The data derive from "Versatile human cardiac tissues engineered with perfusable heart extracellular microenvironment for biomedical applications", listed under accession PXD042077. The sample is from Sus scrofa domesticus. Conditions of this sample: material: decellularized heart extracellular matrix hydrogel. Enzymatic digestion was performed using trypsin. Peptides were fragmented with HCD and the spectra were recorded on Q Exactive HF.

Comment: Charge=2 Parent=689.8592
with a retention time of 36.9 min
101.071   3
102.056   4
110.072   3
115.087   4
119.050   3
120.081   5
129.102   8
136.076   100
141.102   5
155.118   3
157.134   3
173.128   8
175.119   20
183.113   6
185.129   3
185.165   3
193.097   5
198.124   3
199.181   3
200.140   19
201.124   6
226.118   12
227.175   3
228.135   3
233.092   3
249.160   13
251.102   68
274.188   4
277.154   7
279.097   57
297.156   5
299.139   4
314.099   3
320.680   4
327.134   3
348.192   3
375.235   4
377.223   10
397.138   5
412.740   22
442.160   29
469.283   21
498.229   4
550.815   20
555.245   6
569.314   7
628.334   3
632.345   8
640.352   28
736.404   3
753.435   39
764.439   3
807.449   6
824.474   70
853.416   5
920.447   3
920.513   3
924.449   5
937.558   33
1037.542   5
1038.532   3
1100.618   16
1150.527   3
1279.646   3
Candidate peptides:
1. DYYLALAH[Carbamidomethyl]TVR (0.90)
Modified residues: carbamidomethylation on H8; Calculated monoisotopic mass: 1377.7041 Da; Error: -0.2 ppm; Bonds covered: 10 of 10; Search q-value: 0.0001; Order not fixed by the main ion series: none
Assigned peaks:
101.071   3 ?
102.056   4 ?
110.072   3 imm H
115.087   4 ?
119.050   3 ?
120.081   5 ?
129.102   8 ?
136.076   100 imm Y
141.102   5 ?
155.118   3 ?
157.134   3 int LA-CO
173.128   8 int TV-CO
175.119   20 y1+
183.113   6 int TV-H2O
185.129   3 int LA
185.165   3 ?
193.097   5 ?
198.124   3 ?
199.181   3 ?
200.140   19 ?
201.124   6 int TV
226.118   12 ?
227.175   3 ?
228.135   3 ?
233.092   3 ?
249.160   13 int YL-CO
251.102   68 a2+
274.188   4 y2+
277.154   7 int YL
279.097   57 b2+
297.156   5 ?
299.139   4 int YY-CO
314.099   3 ?
320.680   4 y5++
327.134   3 int YY
348.192   3 int YLA
375.235   4 y3+
377.223   10 y6++
397.138   5 ?
412.740   22 y7++
442.160   29 b3+
469.283   21 y8++
498.229   4 ?
550.815   20 y9++
555.245   6 b4+
569.314   7 y4+
628.334   3 ?
632.345   8 y10++
640.352   28 y5+
736.404   3 y6-NH3+
753.435   39 y6+
764.439   3 ?
807.449   6 y7-NH3+
824.474   70 y7+
853.416   5 ?
920.447   3 ?
920.513   3 ?
924.449   5 ?
937.558   33 y8+
1037.542   5 ?
1038.532   3 ?
1100.618   16 y9+
1150.527   3 ?
1279.646   3 ?